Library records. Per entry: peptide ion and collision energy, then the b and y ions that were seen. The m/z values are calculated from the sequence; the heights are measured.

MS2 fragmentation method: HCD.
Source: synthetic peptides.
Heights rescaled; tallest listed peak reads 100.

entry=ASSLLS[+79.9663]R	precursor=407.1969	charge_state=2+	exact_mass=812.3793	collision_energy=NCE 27
# m/e|Intensity|Ion
159.076|100.0|b2
175.119|54.0|y1
246.108|8.0|b3
284.646|9.0|y4^2
342.117|23.0|y2
371.678|7.0|y6^2
455.201|30.0|y3
568.285|29.0|y4
655.317|75.0|y5
742.349|28.0|y6

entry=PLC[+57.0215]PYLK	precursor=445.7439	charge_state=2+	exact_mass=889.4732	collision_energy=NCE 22
# m/e|Intensity|Ion
147.113|17.0|y1
211.144|33.0|b2
260.197|5.0|y2
340.675|2.0|y5^2
371.175|25.0|b3
397.217|2.0|y6^2
423.260|3.0|y3
520.313|29.0|y4
631.291|9.0|b5
680.344|100.0|y5
744.375|15.0|b6
793.428|51.0|y6

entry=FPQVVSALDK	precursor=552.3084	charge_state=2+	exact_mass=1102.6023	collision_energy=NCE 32
# m/e|Intensity|Ion
147.113|9.0|y1
245.128|10.0|b2
262.140|12.0|y2
316.684|1.0|y6^2
373.187|7.0|b3
375.224|5.0|y3
430.248|2.0|y8^2
446.261|5.0|y4
472.255|6.0|b4
478.774|100.0|y9^2
533.293|18.0|y5
571.324|2.0|b5
632.361|25.0|y6
729.393|1.0|b7
731.430|31.0|y7
842.477|10.0|b8
859.488|22.0|y8
956.541|5.0|y9

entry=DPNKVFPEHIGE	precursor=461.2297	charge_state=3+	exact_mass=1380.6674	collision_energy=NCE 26
# m/e|Intensity|Ion
148.060|13.0|y1
205.082|9.0|y2
213.087|5.0|b2
318.166|4.0|y3
341.164|46.0|y6^2
351.184|7.0|b6^2
414.698|10.0|y7^2
455.225|31.0|y4
528.280|2.0|y9^2
532.762|6.0|b9^2
554.293|58.0|b5
584.267|10.0|y5
585.301|14.0|y10^2
617.814|2.0|b11^2
633.828|5.0|y11^2
681.320|100.0|y6
701.362|11.0|b6
828.389|8.0|y7
927.457|3.0|y8

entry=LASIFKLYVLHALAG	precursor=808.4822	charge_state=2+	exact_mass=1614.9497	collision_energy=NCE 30
# m/e|Intensity|Ion
185.128|5.0|b2
272.160|4.0|b3
385.245|100.0|b4
468.257|4.0|y5
581.341|2.0|y6
643.387|14.0|b11^2
678.906|14.0|b12^2
735.448|5.0|b13^2
770.966|3.0|b14^2
843.472|1.0|y8
956.556|2.0|y9
1035.624|2.0|b9
1084.651|1.0|y10
1148.708|7.0|b10
1231.720|2.0|y11

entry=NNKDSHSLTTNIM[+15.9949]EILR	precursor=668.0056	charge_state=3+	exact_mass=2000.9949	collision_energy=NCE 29
# m/e|Intensity|Ion
175.119|20.0|y1
229.093|19.0|b2
288.203|18.0|y2
348.657|51.0|b6^2
392.173|55.0|b7^2
395.728|17.0|y6^2
401.287|15.0|y3
448.715|35.0|b8^2
472.215|17.0|b4
499.239|57.0|b9^2
530.330|37.0|y4
549.762|17.0|b10^2
606.784|46.0|b11^2
663.326|54.0|b12^2
677.365|100.0|y5
696.306|22.0|b6
790.449|57.0|y6
887.462|76.0|y15^2
904.492|74.0|y7
1005.540|50.0|y8
1106.587|78.0|y9